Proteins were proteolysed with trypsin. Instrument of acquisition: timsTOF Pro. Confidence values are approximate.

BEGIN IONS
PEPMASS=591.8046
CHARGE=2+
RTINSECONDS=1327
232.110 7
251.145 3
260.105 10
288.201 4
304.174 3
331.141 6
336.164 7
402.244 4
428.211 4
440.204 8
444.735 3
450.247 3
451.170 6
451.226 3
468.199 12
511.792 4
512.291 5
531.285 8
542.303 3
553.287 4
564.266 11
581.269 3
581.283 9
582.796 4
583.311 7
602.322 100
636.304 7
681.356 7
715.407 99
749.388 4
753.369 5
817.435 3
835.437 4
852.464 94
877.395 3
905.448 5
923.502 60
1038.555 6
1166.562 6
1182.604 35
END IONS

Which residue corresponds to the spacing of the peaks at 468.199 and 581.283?
The spacing of 113.084 matches leucine or isoleucine (L/I), whose residue mass is 113.084.

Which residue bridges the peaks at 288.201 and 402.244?
Between the peaks lies a gap of 114.043, matching asparagine (N), for which the residue mass is 114.043.

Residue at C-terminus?
Arginine, written R.

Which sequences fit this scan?
1) C[+57.0215]VAHLAENIR (99%)

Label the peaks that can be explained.
288.201 = y2+, 402.244 = y3+, 531.285 = y4+, 602.322 = y5+, 715.407 = y6+, 852.464 = y7+, 923.502 = y8+, 511.792 = y9++, 260.105 = b2+, 331.141 = b3+, 468.199 = b4+, 581.283 = b5+, 835.437 = y7-NH3+, 877.395 = b8-H2O+, 232.110 = a2+, 440.204 = a4+, 553.287 = a5+, 582.796 = precursor-H2O++, 1182.604 = precursor+, 428.211 = internal-LAEN, 451.226 = internal-HLAE, 512.291 = y9++ isotope

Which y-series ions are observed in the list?
y2, y3, y4, y5, y6, y7, y8 and y9.

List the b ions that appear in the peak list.
b2, b3, b4 and b5.

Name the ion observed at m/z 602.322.
m/z 602.322 represents y5+, namely the last 5 residues (AENIR), charge 1+.

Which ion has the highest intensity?
m/z 602.322 is y5+: the last 5 residues (AENIR), charge 1+.